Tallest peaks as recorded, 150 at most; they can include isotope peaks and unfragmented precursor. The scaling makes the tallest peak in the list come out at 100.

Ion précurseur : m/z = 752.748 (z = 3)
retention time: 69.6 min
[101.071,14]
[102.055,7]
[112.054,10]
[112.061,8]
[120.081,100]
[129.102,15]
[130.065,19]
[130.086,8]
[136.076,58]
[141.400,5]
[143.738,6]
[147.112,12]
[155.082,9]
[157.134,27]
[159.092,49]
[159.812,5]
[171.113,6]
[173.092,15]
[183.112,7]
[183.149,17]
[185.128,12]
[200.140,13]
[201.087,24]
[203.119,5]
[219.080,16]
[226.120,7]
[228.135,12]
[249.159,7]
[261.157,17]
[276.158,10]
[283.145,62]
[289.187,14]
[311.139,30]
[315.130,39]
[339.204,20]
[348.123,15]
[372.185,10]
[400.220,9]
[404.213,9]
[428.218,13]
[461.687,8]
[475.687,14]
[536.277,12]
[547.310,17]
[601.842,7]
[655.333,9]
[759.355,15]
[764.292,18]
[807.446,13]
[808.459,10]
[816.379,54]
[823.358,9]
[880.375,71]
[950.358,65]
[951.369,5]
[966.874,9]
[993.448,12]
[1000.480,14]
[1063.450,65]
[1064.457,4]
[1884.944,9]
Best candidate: AENILNPLQAGGTGIFLGTIEK - 90%
Mods: none
Cleavages seen: 8 of 21
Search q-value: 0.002
Protein match: U32 family peptidase (TPE_1022, S5ZZ67)
Protein positions: 294-315
Measured neutral mass: 2255.222 Da
Residues the ladder does not order: A1-E2, L5-N6, P7-I15, F16-L17, G18-I20
Fragment assignments:
- 147.112: y1+
- 276.158: y2+
- 547.310: y5+
- 807.446: y7+
- 201.087: b2+
- 315.130: b3+
- 428.218: b4+
- 655.333: b6+
- 129.102: y1-H2O+
- 130.086: y1-NH3+
- 173.092: a2+
- 400.220: a4+
- 339.204: PLQ internal
- 101.071: Imm-Q
- 102.055: Imm-E
- 120.081: Imm-F

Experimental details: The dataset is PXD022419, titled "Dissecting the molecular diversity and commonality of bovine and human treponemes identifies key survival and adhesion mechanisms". Sample conditions: organism: Treponema pedis; material: cell pellet. The protease here was trypsin. The spectra were recorded on Q Exactive.